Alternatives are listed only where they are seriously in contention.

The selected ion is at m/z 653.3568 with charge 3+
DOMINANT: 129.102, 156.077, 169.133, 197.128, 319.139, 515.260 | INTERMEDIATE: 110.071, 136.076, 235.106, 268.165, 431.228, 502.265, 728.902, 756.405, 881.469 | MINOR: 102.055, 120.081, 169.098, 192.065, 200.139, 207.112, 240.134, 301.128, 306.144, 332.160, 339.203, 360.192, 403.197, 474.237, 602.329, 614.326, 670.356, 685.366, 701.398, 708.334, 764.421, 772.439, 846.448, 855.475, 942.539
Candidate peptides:
1. PVAYAPAYAAKVAAVPVYH: almost certain
Molecular formula: C95H140N22O23; Calculated mass: 1957.0462 Da; Precursor mass error: +1.2 ppm; Explained intensity: 85%; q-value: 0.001; Precursor neutral mass: 1957.049 Da
Assignments: 156.077 = y1, 319.139 = y2, 515.260 = y4, 614.326 = y5, 685.366 = y6, 756.405 = y7, 855.475 = y8, 728.902 = y14^2+, 764.421 = y15^2+, 881.469 = y17^2+, 197.128 = b2, 268.165 = b3, 431.228 = b4, 502.265 = b5, 670.356 = b7, 301.128 = y2-H2O, 169.133 = a2, 169.098 = internal AP, 200.139 = internal AK, 207.112 = internal AY-CO, 235.106 = internal AY, 240.134 = internal APA, 306.144 = internal AYA, 332.160 = internal YAP, 339.203 = internal AAVP, 360.192 = internal PVY, 403.197 = internal AYAP, 474.237 = internal PAYAA, 602.329 = internal PAYAAK, 110.071 = imm H, 136.076 = imm Y

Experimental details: Species of origin: Diaphorina citri. The study develops methods to extract endogenous peptides from the Asian citrus psyllid, the insect vector of the bacteria causing Huanglongbing, and describes its native peptidome with a focus on candidate neuropeptides. Phenol, chloroform/methanol and TCA/acetone extraction methods were compared. The peptides were analyzed without enzymatic digestion. Acquisition instrument: Orbitrap Fusion Lumos.